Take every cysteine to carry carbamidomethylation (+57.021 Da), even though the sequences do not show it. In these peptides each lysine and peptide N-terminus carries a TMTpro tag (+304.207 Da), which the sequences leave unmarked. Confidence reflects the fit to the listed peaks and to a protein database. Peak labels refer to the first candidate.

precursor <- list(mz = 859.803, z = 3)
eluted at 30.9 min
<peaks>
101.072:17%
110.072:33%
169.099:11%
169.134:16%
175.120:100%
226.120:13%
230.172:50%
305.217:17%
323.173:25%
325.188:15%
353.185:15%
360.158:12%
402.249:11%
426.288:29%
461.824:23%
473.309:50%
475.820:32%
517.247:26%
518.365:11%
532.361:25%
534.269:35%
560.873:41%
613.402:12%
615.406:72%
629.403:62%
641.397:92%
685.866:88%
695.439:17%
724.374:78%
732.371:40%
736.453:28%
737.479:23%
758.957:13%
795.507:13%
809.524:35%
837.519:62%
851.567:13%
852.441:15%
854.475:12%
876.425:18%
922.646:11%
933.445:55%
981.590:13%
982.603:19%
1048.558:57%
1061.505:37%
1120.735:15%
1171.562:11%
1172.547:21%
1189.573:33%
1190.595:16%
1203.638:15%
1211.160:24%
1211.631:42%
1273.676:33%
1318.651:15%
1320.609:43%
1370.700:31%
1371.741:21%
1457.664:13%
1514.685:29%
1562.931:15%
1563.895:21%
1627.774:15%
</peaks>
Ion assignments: y1 (175.12); y4 (534.27); y6 (732.37); y8 (876.43); y9 (933.45); y10 (1061.51); y11 (1189.57); y12 (1320.61); y13 (1457.66); y14 (1514.69); y15 (1627.77); b2 (851.57); b2^2 (426.29); b3^2 (475.82); b4^2 (532.36); b5 (1120.74); b5^2 (560.87); b6^2 (629.40); b8^2 (758.96); y4-NH3 (517.25); y11-H2O (1171.56); y11-NH3 (1172.55); a3 (922.65); PFD internal (360.16); immonium Q (101.07); immonium H (110.07); tag ion (305.22)
Putative peptide: KNVLGHMQQGGSPTPFDR
Certainty: 99%
Runners-up: none in contention
PTMs: only the fixed ones
Elemental formula: C100[13C]14H183N29[15N]4O32S
Calculated mass: 2576.3779 Da
Intensity explained: 42%
Bonds covered: 12 of 17
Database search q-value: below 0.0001
Protein match: ATP-dependent 6-phosphofructokinase, muscle type (Pfkm, P47857)
Position in protein: 656-673
Taxon: Mus musculus
Observed mass: 2576.387 Da
Order taken from the database: K1-N2, G11-S12, P13-T14, P15-D17

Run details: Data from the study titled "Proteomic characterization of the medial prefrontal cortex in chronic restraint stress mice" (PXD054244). The sample was sourced from Mus musculus. Sample conditions: material: medial prefrontal cortex. The protein sample was treated with trypsin for digestion. Measurements were performed with Orbitrap Fusion Lumos as the instrument.